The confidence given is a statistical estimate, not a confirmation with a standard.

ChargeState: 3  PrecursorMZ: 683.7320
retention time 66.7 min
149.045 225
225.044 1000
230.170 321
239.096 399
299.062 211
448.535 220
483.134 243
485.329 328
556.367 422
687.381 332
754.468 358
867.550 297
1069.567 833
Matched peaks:
687.38,y7
1069.57,y11
485.33,b3 +(+229.16)-VGV
556.37,b4 +A
754.47,b6 +PT
867.55,b7 +L
230.17,intact tag
ID: (+229.16)-VGVAPTLLPGVESLPAGSR [good]
Molecular formula: C89[13C]4H158N23[15N]O27 | Theoretical neutral mass: 2048.1833 Da | Precursor error: -4.4 ppm | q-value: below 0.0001 | From protein: 2',3'-cyclic-nucleotide 3'-phosphodiesterase (cnp, A0AC58J1L0) | Taxon: Danio rerio | Measured neutral mass: 2048.174 Da

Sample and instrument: Organism of origin: Danio rerio. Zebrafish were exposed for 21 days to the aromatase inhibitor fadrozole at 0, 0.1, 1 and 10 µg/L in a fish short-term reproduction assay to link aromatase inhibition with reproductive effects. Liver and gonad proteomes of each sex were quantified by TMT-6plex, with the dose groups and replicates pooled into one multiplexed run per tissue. The sample: material: testis; time: 21 days exposure. The protein sample was treated with trypsin for digestion. Acquisition instrument: Q Exactive.